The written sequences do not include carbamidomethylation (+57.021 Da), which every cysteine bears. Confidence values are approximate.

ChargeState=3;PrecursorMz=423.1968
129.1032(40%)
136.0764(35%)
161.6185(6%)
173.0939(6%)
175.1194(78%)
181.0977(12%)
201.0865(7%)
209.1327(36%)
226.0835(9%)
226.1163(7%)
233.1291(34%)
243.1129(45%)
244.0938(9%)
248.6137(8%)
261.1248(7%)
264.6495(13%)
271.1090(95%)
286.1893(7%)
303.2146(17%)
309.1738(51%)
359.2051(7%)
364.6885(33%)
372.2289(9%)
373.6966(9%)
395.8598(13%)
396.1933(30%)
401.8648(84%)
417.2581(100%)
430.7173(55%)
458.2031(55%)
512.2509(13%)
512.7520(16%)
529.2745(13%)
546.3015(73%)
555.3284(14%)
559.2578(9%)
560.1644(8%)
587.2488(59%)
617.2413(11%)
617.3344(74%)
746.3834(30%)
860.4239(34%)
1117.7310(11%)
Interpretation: M[Oxidation]PYNEAENKR
Confidence in the match: 99%
Error: +1.8 ppm; Share of listed intensity explained: 76%; Species: Homo sapiens; Neutral mass: 1266.569 Da; Order not fixed by the main ion series: M1-P2
Fragment assignments:
136.0764 → Y immonium
173.0939 → int(EA-CO)
175.1194 → y(1)
181.0977 → b(2)-CH4SO
201.0865 → int(EA)
209.1327 → y(3)++
226.0835 → int(NE-H2O)
233.1291 → int(PY-CO)
244.0938 → int(NE)
261.1248 → int(PY)
264.6495 → y(4)-H2O++
286.1893 → y(2)-NH3
303.2146 → y(2)
309.1738 → y(5)++
364.6885 → y(6)-H2O++
373.6966 → y(6)++
401.8648 → prec-CH4SO+++
417.2581 → y(3)
430.7173 → y(7)++
458.2031 → b(4)-CH4SO
512.2509 → y(8)++
512.7520 → y(8)++ M+1
529.2745 → y(4)-NH3
546.3015 → y(4)
587.2488 → b(5)-CH4SO
617.3344 → y(5)
746.3834 → y(6)
860.4239 → y(7)

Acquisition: The sample material stems from Homo sapiens. Proteins were proteolysed with trypsin. Fragmentation method: HCD.